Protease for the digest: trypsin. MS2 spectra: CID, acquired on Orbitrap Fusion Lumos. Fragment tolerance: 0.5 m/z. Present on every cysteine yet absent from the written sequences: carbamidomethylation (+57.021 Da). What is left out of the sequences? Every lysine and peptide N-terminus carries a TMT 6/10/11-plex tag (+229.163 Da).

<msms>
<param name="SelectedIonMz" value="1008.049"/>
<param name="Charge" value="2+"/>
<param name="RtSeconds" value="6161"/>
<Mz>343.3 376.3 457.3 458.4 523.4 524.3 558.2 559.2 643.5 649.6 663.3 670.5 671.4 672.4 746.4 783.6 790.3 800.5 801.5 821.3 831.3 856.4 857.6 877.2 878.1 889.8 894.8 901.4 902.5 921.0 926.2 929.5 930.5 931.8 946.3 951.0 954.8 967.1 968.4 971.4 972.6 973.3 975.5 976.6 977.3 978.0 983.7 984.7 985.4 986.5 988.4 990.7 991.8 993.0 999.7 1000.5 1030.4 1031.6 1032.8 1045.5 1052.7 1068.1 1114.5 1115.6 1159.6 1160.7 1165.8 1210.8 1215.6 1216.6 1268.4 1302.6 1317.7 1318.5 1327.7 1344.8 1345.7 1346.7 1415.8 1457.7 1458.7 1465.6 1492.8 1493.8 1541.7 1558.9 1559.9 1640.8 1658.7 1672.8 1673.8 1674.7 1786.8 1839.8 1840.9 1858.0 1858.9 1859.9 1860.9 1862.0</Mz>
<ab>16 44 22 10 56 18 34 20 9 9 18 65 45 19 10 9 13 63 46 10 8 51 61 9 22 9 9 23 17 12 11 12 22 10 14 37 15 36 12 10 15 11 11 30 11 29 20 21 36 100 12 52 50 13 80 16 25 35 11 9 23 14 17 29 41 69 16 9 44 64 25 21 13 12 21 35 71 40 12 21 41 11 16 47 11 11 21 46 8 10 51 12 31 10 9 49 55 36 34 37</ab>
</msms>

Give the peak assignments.
y_1 +K 376.3
y_2 +F 523.4
y_3 +F 670.5
y_4 +W 856.4
y_5 +E 985.4
y_6 +E 1114.5
y_7 +T 1215.6
y_8 +E 1344.8
y_9 +L 1457.7
y_10 +T 1558.9
y_11 +N 1672.8
b_1 +L 343.3
b_2 +N 457.3
b_5 +TLE 800.5
b_6 +T 901.4
b_7 +E 1030.4
b_8 +E 1159.6
b_9 +W 1345.7
b_10 +F 1492.8
a_4 643.5
b_3 or y_6²⁺ 558.2
b_9-H2O or y_8-NH3 1327.7
y_2 isotope 524.3
b_6 isotope 902.5
b_9 isotope 1346.7

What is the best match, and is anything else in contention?
* LNTLETEEWFFK, very strong

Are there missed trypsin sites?
Zero missed sites.

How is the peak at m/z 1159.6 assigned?
m/z 1159.6 is assigned as b_8, that is, the first 8 residues (LNTLETEE), charge 1+.

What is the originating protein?
Tyrosine-protein kinase Lyn (LYN, P07948), residues 121 to 132.